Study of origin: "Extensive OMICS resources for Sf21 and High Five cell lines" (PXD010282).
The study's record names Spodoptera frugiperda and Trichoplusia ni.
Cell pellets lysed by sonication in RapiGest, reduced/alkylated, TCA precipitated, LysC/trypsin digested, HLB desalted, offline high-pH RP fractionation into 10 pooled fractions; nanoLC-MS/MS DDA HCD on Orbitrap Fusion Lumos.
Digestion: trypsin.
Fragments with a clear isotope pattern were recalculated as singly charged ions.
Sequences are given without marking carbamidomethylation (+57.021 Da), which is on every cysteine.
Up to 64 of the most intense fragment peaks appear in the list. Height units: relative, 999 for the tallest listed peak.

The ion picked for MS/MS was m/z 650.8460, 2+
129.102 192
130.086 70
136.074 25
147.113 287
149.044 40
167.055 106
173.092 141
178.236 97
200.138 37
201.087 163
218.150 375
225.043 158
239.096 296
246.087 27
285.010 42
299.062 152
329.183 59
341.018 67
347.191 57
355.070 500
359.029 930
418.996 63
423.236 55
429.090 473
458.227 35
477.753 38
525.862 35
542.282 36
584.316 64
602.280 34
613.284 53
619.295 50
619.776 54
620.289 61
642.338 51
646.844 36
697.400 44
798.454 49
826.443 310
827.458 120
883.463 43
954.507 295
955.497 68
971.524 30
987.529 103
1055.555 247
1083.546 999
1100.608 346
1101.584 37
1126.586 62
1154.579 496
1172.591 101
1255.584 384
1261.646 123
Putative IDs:
* AEINRLEQEAK | 99%
PTMs: none | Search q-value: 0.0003 | Source protein: CDK-activating kinase assembly factor MAT1 (LOC113499156, A0A7E5W3V7) | Neutral mass: 1299.677 Da | Stretches of unproven order: A1-E2, N4-R5
Fragment annotation:
* 1083.546 = b9
* 1154.579 = b10
* 218.150 = y2
* 1100.608 = y9
* 826.443 = b7
* 954.507 = b8
* 147.113 = y1
* 1055.555 = a9
* 129.102 = y1-18
* 201.087 = b2
* 173.092 = a2
* 987.529 = y8
* 130.086 = y1-17
* 584.316 = b5
* 1126.586 = a10
* 329.183 = y3-18
* 347.191 = y3
* 642.338 = parent-17^2
* 697.400 = b6
* 477.753 = b8^2
* 200.138 = y2-18
* 458.227 = y4-17